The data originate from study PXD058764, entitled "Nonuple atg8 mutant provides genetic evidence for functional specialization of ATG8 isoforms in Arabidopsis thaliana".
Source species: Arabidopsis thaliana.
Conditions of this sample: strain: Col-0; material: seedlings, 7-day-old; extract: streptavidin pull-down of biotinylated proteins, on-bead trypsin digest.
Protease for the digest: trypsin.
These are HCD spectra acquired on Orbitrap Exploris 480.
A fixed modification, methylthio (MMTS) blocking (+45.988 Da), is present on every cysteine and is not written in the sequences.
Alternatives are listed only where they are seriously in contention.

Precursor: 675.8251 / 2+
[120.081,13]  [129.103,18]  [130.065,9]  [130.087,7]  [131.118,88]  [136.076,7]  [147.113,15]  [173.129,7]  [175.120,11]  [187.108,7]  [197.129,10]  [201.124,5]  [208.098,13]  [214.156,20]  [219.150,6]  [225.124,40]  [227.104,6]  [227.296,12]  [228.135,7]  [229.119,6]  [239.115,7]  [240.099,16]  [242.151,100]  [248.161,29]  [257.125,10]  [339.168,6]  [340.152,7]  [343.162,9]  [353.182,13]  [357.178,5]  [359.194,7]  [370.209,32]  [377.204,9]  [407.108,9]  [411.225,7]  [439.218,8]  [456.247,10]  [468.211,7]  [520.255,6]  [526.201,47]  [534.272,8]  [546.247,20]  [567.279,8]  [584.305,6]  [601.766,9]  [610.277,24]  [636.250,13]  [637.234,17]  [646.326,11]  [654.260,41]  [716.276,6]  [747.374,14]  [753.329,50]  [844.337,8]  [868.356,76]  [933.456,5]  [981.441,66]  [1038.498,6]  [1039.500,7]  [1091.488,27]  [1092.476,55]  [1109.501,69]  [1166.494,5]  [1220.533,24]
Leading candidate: LQQLDVQCETK
Reliability: 0.99
Modified residues: only the fixed ones; Chemical formula: C55H95N15O20S2; Calculated mass: 1349.6319 Da; Precursor error: +2.8 ppm; Explained intensity: 72%; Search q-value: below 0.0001; Taxon: Arabidopsis thaliana; Neutral mass: 1349.636 Da
Peak assignments:
[120.081,13] [?]  [129.103,18] [y1-H2O]  [130.065,9] [?]  [130.087,7] [y1-NH3]  [131.118,88] [?]  [136.076,7] [?]  [147.113,15] [y1]  [173.129,7] [?]  [175.120,11] [?]  [187.108,7] [?]  [197.129,10] [?]  [201.124,5] [LD-CO internal]  [208.098,13] [?]  [214.156,20] [a2]  [219.150,6] [?]  [225.124,40] [b2-NH3]  [227.104,6] [?]  [227.296,12] [?]  [228.135,7] [VQ internal]  [229.119,6] [LD internal]  [239.115,7] [?]  [240.099,16] [?]  [242.151,100] [b2]  [248.161,29] [y2]  [257.125,10] [QQ internal]  [339.168,6] [?]  [340.152,7] [?]  [343.162,9] [DVQ internal]  [353.182,13] [b3-NH3]  [357.178,5] [QLD internal]  [359.194,7] [y3-H2O]  [370.209,32] [b3]  [377.204,9] [y3]  [407.108,9] [QCE internal]  [411.225,7] [?]  [439.218,8] [?]  [456.247,10] [QLDV internal]  [468.211,7] [?]  [520.255,6] [?]  [526.201,47] [y4]  [534.272,8] [?]  [546.247,20] [y9-H2O++]  [567.279,8] [?]  [584.305,6] [?]  [601.766,9] [?]  [610.277,24] [y10-H2O++]  [636.250,13] [y5-H2O]  [637.234,17] [y5-NH3]  [646.326,11] [?]  [654.260,41] [y5]  [716.276,6] [?]  [747.374,14] [?]  [753.329,50] [y6]  [844.337,8] [?]  [868.356,76] [y7]  [933.456,5] [?]  [981.441,66] [y8]  [1038.498,6] [?]  [1039.500,7] [?]  [1091.488,27] [y9-H2O]  [1092.476,55] [y9-NH3]  [1109.501,69] [y9]  [1166.494,5] [?]  [1220.533,24] [y10-NH3]